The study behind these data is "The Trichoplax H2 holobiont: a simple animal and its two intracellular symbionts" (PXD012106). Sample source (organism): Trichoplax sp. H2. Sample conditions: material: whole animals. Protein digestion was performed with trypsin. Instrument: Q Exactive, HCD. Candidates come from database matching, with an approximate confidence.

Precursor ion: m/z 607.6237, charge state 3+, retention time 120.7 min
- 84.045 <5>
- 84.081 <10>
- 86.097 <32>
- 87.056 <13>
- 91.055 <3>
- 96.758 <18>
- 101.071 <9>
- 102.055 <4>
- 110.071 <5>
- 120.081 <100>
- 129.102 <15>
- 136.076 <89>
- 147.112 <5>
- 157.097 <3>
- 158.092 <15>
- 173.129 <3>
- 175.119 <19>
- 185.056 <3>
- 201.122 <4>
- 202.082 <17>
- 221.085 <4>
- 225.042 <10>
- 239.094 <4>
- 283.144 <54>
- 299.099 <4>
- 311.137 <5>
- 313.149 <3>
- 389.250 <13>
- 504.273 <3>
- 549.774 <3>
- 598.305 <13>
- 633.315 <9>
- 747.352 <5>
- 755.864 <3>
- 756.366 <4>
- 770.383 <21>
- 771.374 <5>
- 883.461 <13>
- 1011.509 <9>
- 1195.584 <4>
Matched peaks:
175.12	y1 +R
389.25	y3 +IT
504.27	y4 +D
633.32	y5 +E
770.38	y6 +H
883.46	y7 +L
1011.51	y8 +Q
549.77	y9++ +S
1195.58	y10 +P
598.31	y10++
755.86	y13++ +SNN
311.14	b2 +FY
158.09	y1-NH3
747.35	y13-NH3++
283.14	a2
202.08	internal SN
313.15	internal PSQ
84.05	E-H2O immonium
86.10	L/I immonium
87.06	N immonium
101.07	Q immonium
102.06	E immonium
110.07	H immonium
120.08	F immonium
136.08	Y immonium
756.37	y13++ iso1
Suggested sequence: FYSNNPSQLHEDITR 99%
Modifications: none; Matched intensity: 84%; Cleavages seen: 10 of 14; Observed mass: 1819.849 Da; Residues the ladder does not order: F1-Y2, S3-N5, I13-T14